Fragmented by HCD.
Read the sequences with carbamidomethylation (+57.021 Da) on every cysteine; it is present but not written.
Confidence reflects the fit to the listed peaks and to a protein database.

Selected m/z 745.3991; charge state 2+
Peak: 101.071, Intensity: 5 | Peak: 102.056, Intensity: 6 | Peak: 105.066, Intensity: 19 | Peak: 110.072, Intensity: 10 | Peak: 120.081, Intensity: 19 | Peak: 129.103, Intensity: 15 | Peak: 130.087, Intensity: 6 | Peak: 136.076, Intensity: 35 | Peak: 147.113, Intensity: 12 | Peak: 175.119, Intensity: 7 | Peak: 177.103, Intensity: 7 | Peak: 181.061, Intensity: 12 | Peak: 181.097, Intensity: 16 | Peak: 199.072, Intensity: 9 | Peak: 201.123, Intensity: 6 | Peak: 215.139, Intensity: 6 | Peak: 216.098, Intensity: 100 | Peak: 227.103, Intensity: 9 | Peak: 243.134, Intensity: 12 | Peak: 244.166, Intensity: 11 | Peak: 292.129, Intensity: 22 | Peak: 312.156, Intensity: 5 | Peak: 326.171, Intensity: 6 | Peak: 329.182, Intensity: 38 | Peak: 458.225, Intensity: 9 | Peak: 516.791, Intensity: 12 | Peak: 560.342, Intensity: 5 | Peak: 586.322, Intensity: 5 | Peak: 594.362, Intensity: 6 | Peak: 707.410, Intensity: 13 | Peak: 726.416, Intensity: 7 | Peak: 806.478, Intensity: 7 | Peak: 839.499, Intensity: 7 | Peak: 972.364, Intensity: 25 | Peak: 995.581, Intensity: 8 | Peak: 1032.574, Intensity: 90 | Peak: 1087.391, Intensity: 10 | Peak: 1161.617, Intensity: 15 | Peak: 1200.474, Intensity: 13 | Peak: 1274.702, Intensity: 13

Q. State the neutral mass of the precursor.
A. That works out to 1488.784 Da: (m/z − 1.00728) × 2.

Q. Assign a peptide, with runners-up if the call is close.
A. SQLEPEVFNSLVK (99%)

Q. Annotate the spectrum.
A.
| m/z | ion |
|---|---|
| 101.07 | immonium Q |
| 102.06 | immonium E |
| 120.08 | immonium F |
| 129.10 | y1-H2O |
| 130.09 | y1-NH3 |
| 147.11 | y1 |
| 199.07 | b2-NH3 |
| 201.12 | int SL |
| 215.14 | int LE-CO |
| 216.10 | b2 |
| 227.10 | int EP |
| 243.13 | int LE |
| 312.16 | b3-NH3 |
| 326.17 | int PEV |
| 329.18 | b3 |
| 458.23 | b4 |
| 516.79 | y9 2+ |
| 560.34 | y5 |
| 707.41 | y6 |
| 806.48 | y7 |
| 1032.57 | y9 |
| 1161.62 | y10 |
| 1274.70 | y11 |

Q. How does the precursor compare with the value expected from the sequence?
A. Expected m/z 745.3985; deviation +0.8 ppm.

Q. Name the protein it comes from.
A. Protein TASOR (TASOR, Q9UK61), residues 1210 to 1222.

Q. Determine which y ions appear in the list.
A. y1, y5, y6, y7, y9, y10 and y11.

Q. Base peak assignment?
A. m/z 216.098 is b2: the first 2 residues (SQ), charge 1+.